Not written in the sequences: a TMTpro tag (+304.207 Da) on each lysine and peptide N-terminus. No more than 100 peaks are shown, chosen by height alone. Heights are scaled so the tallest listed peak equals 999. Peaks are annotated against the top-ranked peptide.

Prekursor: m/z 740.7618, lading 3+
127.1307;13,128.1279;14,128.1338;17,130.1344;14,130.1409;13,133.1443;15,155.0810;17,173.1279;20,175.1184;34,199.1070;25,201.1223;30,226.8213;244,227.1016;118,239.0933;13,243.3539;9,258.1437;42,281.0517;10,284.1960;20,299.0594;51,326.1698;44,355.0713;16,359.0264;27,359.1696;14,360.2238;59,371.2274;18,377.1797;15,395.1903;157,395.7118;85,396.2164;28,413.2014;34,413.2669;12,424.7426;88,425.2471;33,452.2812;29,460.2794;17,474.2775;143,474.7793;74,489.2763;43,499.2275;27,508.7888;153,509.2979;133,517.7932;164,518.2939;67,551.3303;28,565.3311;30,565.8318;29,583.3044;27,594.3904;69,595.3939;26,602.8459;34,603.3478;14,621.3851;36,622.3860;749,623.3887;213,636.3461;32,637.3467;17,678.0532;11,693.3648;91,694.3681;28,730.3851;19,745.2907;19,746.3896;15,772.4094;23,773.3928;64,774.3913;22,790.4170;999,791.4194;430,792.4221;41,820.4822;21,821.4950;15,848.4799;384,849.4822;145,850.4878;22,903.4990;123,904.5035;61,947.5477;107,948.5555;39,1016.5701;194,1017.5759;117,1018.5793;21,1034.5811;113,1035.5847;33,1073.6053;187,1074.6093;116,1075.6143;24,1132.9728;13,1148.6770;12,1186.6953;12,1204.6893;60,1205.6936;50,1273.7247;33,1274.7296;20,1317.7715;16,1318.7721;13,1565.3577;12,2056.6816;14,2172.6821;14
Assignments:
127.13  tag reporter
128.13  tag reporter
128.13  tag reporter
130.13  tag reporter
130.14  tag reporter
133.14  tag reporter
155.08  int PG
173.13  int SL-28
175.12  y1
199.11  int PE-28
201.12  int SL
227.10  int PE
258.14  int SLG
284.20  int LGL
326.17  int PEV
359.17  int PGFG
371.23  int SLGL
395.71  y8^2+
396.22  y8^2+ 13C
413.20  int PEVS
452.28  b1
489.28  y5
509.30  b2
583.30  int PEVSLG
594.39  a3
595.39  a3 13C
622.39  b3
623.39  b3 13C
636.35  y6
637.35  y6 13C
693.36  y7
694.37  y7 13C
772.41  y8-18
773.39  y8-17
774.39  y8-17 13C
790.42  y8
791.42  y8 13C
792.42  y8 13C2
820.48  a5
848.48  b5
849.48  b5 13C
850.49  b5 13C2
903.50  y9
904.50  y9 13C
947.55  b6
948.56  b6 13C
1034.58  b7
1035.58  b7 13C
1073.61  y11
1074.61  y11 13C
1075.61  y11 13C2
1186.70  y12
1204.69  b9
1205.69  b9 13C
1273.72  y13
1274.73  y13 13C
1317.77  b10
1318.77  b10 13C
ID: FGLPEVSLGLIPGFGGTVR [99%]
PTMs: only the fixed ones; Molecular formula: C98[13C]7H167N23[15N]2O27; Theoretical neutral mass: 2219.2639 Da; Precursor error: -0.1 ppm; Intensity explained: 72%; Cleavages seen: 14 of 18; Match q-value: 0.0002; From protein: Uncharacterized protein (Bd1852, Q6MLZ9); Protein's organism: Bdellovibrio bacteriovorus; Stretches of unproven order: P4-E5, G15-V18

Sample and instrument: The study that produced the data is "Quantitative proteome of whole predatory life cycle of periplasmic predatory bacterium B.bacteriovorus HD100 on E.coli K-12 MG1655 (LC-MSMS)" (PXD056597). The biological source of the sample is Bdellovibrio bacteriovorus HD100. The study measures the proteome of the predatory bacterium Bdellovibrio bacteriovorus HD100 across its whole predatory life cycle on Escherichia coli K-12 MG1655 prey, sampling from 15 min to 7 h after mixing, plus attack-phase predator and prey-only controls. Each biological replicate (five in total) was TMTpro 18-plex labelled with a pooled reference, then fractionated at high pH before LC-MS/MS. Sample details: strain: HD100 and K-12 MG1655; material: cell pellet; genotype: wild type; medium: Ca/HEPES buffer. The peptides come from proteins digested with trypsin. The instrument was Orbitrap Fusion Lumos.